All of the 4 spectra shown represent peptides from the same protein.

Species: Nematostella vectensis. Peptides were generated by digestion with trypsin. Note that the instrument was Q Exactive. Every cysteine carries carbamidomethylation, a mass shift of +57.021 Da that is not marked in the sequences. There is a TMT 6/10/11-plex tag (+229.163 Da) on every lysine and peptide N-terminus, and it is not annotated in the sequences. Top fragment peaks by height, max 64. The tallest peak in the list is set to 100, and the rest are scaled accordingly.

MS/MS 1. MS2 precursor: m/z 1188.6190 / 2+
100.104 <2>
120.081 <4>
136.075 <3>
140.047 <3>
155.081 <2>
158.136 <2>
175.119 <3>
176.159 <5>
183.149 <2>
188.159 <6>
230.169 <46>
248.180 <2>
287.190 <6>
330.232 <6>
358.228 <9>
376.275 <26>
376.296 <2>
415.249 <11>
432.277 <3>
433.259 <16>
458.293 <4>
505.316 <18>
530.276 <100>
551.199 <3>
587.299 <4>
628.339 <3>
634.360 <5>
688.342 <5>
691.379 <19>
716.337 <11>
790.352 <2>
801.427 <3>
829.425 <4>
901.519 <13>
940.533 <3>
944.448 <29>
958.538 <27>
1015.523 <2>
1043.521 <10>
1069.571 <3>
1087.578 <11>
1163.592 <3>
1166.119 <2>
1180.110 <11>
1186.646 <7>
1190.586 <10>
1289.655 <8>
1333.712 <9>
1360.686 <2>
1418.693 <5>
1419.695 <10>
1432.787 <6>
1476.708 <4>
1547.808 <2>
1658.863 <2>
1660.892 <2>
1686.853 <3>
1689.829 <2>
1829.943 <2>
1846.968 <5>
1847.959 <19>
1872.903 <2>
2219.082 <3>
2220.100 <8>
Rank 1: GAGDGELDVFVEGPLGEEK (confidence 99%)
Assigned peaks:
100.104 <2> <?>
120.081 <4> <Imm-F>
136.075 <3> <?>
140.047 <3> <?>
155.081 <2> <int. GP>
158.136 <2> <?>
175.119 <3> <?>
176.159 <5> <?>
183.149 <2> <?>
188.159 <6> <?>
230.169 <46> <whole tag>
248.180 <2> <?>
287.190 <6> <b1>
330.232 <6> <a2>
358.228 <9> <b2>
376.275 <26> <y1>
376.296 <2> <?>
415.249 <11> <b3>
432.277 <3> <?>
433.259 <16> <?>
458.293 <4> <?>
505.316 <18> <y2>
530.276 <100> <b4>
551.199 <3> <?>
587.299 <4> <b5>
628.339 <3> <?>
634.360 <5> <y3>
688.342 <5> <a6>
691.379 <19> <y4>
716.337 <11> <b6>
790.352 <2> <?>
801.427 <3> <a7>
829.425 <4> <b7>
901.519 <13> <y6>
940.533 <3> <y7-18>
944.448 <29> <b8>
958.538 <27> <y7>
1015.523 <2> <a9>
1043.521 <10> <b9>
1069.571 <3> <y8-18>
1087.578 <11> <y8>
1163.592 <3> <?>
1166.119 <2> <?>
1180.110 <11> <prec-17^2>
1186.646 <7> <y9>
1190.586 <10> <b10>
1289.655 <8> <b11>
1333.712 <9> <y10>
1360.686 <2> <?>
1418.693 <5> <b12>
1419.695 <10> <?>
1432.787 <6> <y11>
1476.708 <4> <?>
1547.808 <2> <y12>
1658.863 <2> <?>
1660.892 <2> <y13>
1686.853 <3> <?>
1689.829 <2> <?>
1829.943 <2> <y15-17>
1846.968 <5> <y15>
1847.959 <19> <?>
1872.903 <2> <?>
2219.082 <3> <?>
2220.100 <8> <?>

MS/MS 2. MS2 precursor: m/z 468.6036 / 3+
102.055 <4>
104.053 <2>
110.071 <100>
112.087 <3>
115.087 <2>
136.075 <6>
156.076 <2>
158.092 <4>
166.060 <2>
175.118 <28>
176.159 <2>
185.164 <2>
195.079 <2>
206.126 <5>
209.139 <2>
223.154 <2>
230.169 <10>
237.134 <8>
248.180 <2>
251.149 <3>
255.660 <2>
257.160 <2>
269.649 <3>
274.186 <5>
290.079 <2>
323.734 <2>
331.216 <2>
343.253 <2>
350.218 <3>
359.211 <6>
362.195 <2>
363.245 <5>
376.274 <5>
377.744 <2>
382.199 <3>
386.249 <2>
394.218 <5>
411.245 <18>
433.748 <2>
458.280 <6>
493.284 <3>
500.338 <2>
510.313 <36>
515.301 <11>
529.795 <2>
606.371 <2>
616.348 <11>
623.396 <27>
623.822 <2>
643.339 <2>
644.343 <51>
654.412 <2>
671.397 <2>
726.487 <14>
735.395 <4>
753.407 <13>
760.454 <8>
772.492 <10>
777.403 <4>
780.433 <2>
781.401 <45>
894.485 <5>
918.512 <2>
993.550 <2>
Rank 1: EVGEHLVHVR (confidence 99%)
Assigned peaks:
102.055 <4> <Imm-E>
104.053 <2> <?>
110.071 <100> <Imm-H>
112.087 <3> <Imm-R-17>
115.087 <2> <?>
136.075 <6> <?>
156.076 <2> <?>
158.092 <4> <y1-17>
166.060 <2> <?>
175.118 <28> <y1>
176.159 <2> <?>
185.164 <2> <?>
195.079 <2> <?>
206.126 <5> <y3^2>
209.139 <2> <int. VH-28>
223.154 <2> <int. HL-28>
230.169 <10> <whole tag>
237.134 <8> <int. VH>
248.180 <2> <?>
251.149 <3> <int. HL>
255.660 <2> <y4^2>
257.160 <2> <y2-17>
269.649 <3> <?>
274.186 <5> <y2>
290.079 <2> <?>
323.734 <2> <?>
331.216 <2> <a1>
343.253 <2> <?>
350.218 <3> <int. HLV>
359.211 <6> <b1>
362.195 <2> <?>
363.245 <5> <?>
376.274 <5> <?>
377.744 <2> <?>
382.199 <3> <b5-18^2>
386.249 <2> <?>
394.218 <5> <y3-17>
411.245 <18> <y3>
433.748 <2> <?>
458.280 <6> <b2>
493.284 <3> <y4-17>
500.338 <2> <?>
510.313 <36> <y4>
515.301 <11> <b3>
529.795 <2> <?>
606.371 <2> <y5-17>
616.348 <11> <a4>
623.396 <27> <y5>
623.822 <2> <?>
643.339 <2> <?>
644.343 <51> <b4>
654.412 <2> <?>
671.397 <2> <?>
726.487 <14> <?>
735.395 <4> <?>
753.407 <13> <a5>
760.454 <8> <y6>
772.492 <10> <?>
777.403 <4> <?>
780.433 <2> <?>
781.401 <45> <b5>
894.485 <5> <b6>
918.512 <2> <?>
993.550 <2> <b7>

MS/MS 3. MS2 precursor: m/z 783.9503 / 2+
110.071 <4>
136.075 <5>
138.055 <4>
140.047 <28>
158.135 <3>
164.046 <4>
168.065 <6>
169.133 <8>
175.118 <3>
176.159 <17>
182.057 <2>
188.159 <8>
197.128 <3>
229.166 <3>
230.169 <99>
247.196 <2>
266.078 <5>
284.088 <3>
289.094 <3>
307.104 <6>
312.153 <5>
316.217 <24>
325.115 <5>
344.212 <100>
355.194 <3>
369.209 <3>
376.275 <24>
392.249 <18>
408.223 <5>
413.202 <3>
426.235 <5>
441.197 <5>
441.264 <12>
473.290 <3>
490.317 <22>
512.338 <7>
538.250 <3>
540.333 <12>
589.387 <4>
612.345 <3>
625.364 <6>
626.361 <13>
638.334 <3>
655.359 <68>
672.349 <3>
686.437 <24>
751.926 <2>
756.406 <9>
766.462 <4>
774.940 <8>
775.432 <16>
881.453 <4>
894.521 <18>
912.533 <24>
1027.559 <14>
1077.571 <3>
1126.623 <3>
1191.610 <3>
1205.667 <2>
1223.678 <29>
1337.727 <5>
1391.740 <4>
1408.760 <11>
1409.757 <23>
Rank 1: NPVDEPPVNK (confidence 99%)
Assigned peaks:
110.071 <4> <?>
136.075 <5> <?>
138.055 <4> <?>
140.047 <28> <?>
158.135 <3> <?>
164.046 <4> <?>
168.065 <6> <?>
169.133 <8> <int. PV-28>
175.118 <3> <?>
176.159 <17> <?>
182.057 <2> <?>
188.159 <8> <?>
197.128 <3> <int. PV>
229.166 <3> <?>
230.169 <99> <whole tag>
247.196 <2> <?>
266.078 <5> <?>
284.088 <3> <?>
289.094 <3> <?>
307.104 <6> <?>
312.153 <5> <int. PVD>
316.217 <24> <a1>
325.115 <5> <?>
344.212 <100> <b1>
355.194 <3> <?>
369.209 <3> <?>
376.275 <24> <y1>
392.249 <18> <y5^2>
408.223 <5> <int. PPVN>
413.202 <3> <?>
426.235 <5> <?>
441.197 <5> <int. PVDE>
441.264 <12> <b2>
473.290 <3> <y2-17>
490.317 <22> <y2>
512.338 <7> <a3>
538.250 <3> <int. PVDEP>
540.333 <12> <b3>
589.387 <4> <y3>
612.345 <3> <y9^2>
625.364 <6> <?>
626.361 <13> <?>
638.334 <3> <b4-17>
655.359 <68> <b4>
672.349 <3> <?>
686.437 <24> <y4>
751.926 <2> <?>
756.406 <9> <?>
766.462 <4> <y5-17>
774.940 <8> <prec-18^2>
775.432 <16> <prec-17^2>
881.453 <4> <b6>
894.521 <18> <y6-18>
912.533 <24> <y6>
1027.559 <14> <y7>
1077.571 <3> <b8>
1126.623 <3> <y8>
1191.610 <3> <b9>
1205.667 <2> <y9-18>
1223.678 <29> <y9>
1337.727 <5> <?>
1391.740 <4> <?>
1408.760 <11> <?>
1409.757 <23> <?>

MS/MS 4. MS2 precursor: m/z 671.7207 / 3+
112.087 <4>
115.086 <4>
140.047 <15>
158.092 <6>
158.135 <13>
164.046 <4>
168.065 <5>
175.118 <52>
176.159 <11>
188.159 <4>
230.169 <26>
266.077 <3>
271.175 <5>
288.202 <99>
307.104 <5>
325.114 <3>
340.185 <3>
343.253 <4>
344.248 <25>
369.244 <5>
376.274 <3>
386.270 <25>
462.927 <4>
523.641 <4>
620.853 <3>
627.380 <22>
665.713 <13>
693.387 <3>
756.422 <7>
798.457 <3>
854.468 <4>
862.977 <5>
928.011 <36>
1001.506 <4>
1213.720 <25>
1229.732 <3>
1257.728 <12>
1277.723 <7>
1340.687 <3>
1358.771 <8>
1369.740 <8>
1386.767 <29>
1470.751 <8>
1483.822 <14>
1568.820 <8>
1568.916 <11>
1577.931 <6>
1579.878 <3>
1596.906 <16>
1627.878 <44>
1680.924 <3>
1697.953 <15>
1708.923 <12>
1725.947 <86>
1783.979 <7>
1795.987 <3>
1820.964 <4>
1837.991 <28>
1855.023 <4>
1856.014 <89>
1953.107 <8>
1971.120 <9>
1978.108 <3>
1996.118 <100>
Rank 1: RPSSNKEEPIEIR (confidence 99%)
Assigned peaks:
112.087 <4> <Imm-R-17>
115.086 <4> <?>
140.047 <15> <?>
158.092 <6> <y1-17>
158.135 <13> <?>
164.046 <4> <?>
168.065 <5> <?>
175.118 <52> <y1>
176.159 <11> <?>
188.159 <4> <?>
230.169 <26> <whole tag>
266.077 <3> <?>
271.175 <5> <y2-17>
288.202 <99> <y2>
307.104 <5> <?>
325.114 <3> <?>
340.185 <3> <int. EPI>
343.253 <4> <?>
344.248 <25> <?>
369.244 <5> <?>
376.274 <3> <?>
386.270 <25> <b1>
462.927 <4> <?>
523.641 <4> <?>
620.853 <3> <b7-17^2>
627.380 <22> <y5>
665.713 <13> <prec-18^3>
693.387 <3> <?>
756.422 <7> <y6>
798.457 <3> <?>
854.468 <4> <b11-18^2>
862.977 <5> <?>
928.011 <36> <?>
1001.506 <4> <?>
1213.720 <25> <?>
1229.732 <3> <a7>
1257.728 <12> <b7>
1277.723 <7> <?>
1340.687 <3> <?>
1358.771 <8> <a8>
1369.740 <8> <b8-17>
1386.767 <29> <b8>
1470.751 <8> <?>
1483.822 <14> <b9>
1568.820 <8> <?>
1568.916 <11> <a10>
1577.931 <6> <?>
1579.878 <3> <b10-17>
1596.906 <16> <b10>
1627.878 <44> <y12>
1680.924 <3> <?>
1697.953 <15> <a11>
1708.923 <12> <b11-17>
1725.947 <86> <b11>
1783.979 <7> <?>
1795.987 <3> <?>
1820.964 <4> <?>
1837.991 <28> <?>
1855.023 <4> <?>
1856.014 <89> <?>
1953.107 <8> <?>
1971.120 <9> <?>
1978.108 <3> <?>
1996.118 <100> <?>

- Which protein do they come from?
  Calponin-homology (CH) domain-containing protein (NEMVEDRAFT_v1g239614, A7RNL3).